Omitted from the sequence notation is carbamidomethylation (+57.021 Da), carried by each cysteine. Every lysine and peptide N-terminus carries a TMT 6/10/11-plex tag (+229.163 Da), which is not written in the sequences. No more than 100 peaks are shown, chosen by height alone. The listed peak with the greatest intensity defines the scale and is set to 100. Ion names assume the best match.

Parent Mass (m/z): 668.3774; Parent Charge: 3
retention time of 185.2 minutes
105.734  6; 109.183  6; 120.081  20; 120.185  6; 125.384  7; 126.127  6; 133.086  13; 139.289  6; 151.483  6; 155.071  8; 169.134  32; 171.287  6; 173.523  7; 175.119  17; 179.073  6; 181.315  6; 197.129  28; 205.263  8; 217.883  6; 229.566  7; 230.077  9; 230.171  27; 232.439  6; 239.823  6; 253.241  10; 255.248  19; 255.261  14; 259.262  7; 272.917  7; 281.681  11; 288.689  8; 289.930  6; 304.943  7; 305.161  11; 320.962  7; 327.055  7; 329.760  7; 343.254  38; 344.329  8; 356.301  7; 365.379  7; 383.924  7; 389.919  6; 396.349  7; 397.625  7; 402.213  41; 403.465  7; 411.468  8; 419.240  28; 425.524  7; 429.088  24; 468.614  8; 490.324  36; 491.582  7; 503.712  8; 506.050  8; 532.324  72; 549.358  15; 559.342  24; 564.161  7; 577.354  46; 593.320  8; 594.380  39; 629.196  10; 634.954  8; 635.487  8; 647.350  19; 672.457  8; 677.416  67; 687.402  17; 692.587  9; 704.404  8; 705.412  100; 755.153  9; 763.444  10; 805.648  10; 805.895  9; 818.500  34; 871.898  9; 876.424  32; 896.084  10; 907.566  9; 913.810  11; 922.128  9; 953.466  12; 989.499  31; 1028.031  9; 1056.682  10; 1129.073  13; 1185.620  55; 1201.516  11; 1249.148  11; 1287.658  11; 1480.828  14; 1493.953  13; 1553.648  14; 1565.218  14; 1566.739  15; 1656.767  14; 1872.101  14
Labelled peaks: 175.119 y1 +R, 419.240 y3 +PF, 532.324 y4 +L, 647.350 y5 +D, 876.424 y7 +ND, 989.499 y8 +I, 1185.620 y10 +PV, 593.320 y10++, 343.254 b1 +L, 490.324 b2 +F, 577.354 b3 +S, 705.412 b4 +Q, 818.500 b5 +I, 305.161 y2-NH3, 402.213 y3-NH3, 559.342 b3-H2O, 687.402 b4-H2O, 549.358 a3, 677.416 a4, 169.134 internal PV-CO, 197.129 internal PV, 230.077 internal ND, 120.081 imm F, 230.171 whole tag, 126.127 reporter ion
Potential peptides: {"LFSQIPVINDDLPFR": "99%"}
Modifications: only the fixed ones
Chemical formula: C91[13C]4H148N21[15N]O25
Error: +0.7 ppm
Bond coverage: 11 of 14
Organism: Cyprinodon variegatus
Precursor neutral mass: 2002.110 Da

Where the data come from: Species: Cyprinodon variegatus. The protease used was trypsin. For these measurements the instrument was LTQ Orbitrap Elite.